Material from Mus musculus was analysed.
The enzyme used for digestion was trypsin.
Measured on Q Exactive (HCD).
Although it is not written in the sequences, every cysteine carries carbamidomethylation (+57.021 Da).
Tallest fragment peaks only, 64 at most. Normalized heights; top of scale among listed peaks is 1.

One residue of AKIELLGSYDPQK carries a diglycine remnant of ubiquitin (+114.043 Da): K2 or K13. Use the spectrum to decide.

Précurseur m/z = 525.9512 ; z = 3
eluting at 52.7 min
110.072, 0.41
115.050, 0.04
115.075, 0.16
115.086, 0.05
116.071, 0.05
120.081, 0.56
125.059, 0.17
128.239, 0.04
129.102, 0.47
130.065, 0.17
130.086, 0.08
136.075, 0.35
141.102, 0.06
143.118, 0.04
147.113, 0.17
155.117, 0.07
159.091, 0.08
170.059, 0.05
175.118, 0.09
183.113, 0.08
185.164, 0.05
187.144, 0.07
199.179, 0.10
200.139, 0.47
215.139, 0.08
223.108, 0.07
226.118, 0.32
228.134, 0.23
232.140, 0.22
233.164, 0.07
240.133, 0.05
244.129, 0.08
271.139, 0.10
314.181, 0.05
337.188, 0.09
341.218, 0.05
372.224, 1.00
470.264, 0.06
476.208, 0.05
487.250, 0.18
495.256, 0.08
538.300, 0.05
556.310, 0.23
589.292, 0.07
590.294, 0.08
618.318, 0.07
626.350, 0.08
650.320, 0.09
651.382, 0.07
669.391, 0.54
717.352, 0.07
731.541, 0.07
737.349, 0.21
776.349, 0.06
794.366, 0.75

The residue carrying it is K2: AK[+114.0429]IELLGSYDPQK. Localization to K2 is in line with y(3)+ at 372.224, b(5)+ at 669.391 and y(7)+ at 794.366; localization to K13 is not.

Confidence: secure
Labelled peaks:
- 372.224: y(3)+
- 794.366: y(7)+
- 669.391: b(5)+
- 129.102: y(1)-H2O+
- 136.075: imm. Y
- 226.118: PQ internal
- 556.310: b(4)+
- 737.349: y(6)+
- 487.250: y(4)+
- 147.113: y(1)+
- 650.320: y(5)+
- 130.086: y(1)-NH3+
- 244.129: y(4)++
- 651.382: b(5)-H2O+
- 776.349: y(7)-H2O+
- 538.300: b(4)-H2O+
- 314.181: b(2)+